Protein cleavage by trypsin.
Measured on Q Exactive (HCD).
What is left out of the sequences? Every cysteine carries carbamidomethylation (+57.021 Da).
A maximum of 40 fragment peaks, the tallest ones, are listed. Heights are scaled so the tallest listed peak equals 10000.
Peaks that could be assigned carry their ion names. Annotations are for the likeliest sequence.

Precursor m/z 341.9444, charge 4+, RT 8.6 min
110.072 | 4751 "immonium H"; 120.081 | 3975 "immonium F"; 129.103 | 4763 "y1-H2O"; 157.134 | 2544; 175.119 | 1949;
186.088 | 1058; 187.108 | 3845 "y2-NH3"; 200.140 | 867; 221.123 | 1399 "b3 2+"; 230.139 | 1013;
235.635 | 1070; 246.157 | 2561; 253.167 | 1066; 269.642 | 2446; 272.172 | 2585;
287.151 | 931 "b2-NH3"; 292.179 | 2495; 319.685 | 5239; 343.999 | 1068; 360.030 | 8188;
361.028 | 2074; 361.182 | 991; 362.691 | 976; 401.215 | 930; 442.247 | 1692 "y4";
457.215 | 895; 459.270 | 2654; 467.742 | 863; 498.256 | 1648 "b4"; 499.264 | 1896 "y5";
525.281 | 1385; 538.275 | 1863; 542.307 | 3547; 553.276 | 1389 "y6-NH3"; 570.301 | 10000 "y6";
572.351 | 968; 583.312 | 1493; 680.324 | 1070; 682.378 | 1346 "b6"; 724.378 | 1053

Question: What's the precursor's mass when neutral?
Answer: 1363.748 Da, from (m/z − 1.00728) × 4.

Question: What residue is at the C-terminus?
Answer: Lysine, written K.

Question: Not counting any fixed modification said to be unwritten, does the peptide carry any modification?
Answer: No reportable modification.

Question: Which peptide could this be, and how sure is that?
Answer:
  FRHGIAIAGTHGK, very high

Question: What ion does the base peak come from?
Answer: What appears at m/z 570.301 is y6, namely the last 6 residues (AGTHGK), charge 1+.

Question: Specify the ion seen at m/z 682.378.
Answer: m/z 682.378, ion b6, the first 6 residues (FRHGIA), charge 1+.

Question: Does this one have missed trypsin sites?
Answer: Count: 1. Location: after R2.

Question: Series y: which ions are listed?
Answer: y4, y5 and y6.